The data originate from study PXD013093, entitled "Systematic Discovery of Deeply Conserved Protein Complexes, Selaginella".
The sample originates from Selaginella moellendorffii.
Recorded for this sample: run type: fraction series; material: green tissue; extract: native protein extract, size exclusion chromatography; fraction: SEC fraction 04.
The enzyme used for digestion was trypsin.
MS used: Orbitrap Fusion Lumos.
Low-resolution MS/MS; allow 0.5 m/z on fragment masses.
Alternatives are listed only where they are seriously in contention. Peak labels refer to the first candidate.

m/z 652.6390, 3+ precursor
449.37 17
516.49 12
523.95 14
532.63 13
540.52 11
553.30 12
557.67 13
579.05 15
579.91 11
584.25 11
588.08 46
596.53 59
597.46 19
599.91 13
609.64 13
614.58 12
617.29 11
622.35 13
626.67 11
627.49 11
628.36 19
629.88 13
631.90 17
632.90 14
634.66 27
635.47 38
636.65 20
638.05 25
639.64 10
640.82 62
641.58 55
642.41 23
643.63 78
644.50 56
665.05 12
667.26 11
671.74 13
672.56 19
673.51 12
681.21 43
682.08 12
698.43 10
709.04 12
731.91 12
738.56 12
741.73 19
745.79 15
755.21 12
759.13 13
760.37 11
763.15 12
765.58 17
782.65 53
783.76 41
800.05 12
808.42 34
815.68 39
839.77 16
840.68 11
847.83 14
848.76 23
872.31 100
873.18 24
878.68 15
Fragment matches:
y5: 449.37
y6: 596.53
y7: 782.65
b9(2+): 523.95
b10(2+): 588.08
b11(2+): 681.21
y6 M+1: 597.46
Proposed peptide: NFIHFASNDQWFTSGGK
Estimated probability: 90%
Modifications: none | Elemental formula: C90H122N24O26 | Calculated mass: 1954.8962 Da | Explained intensity: 17% | Bonds covered: 4 of 16 | Measured neutral mass: 1954.895 Da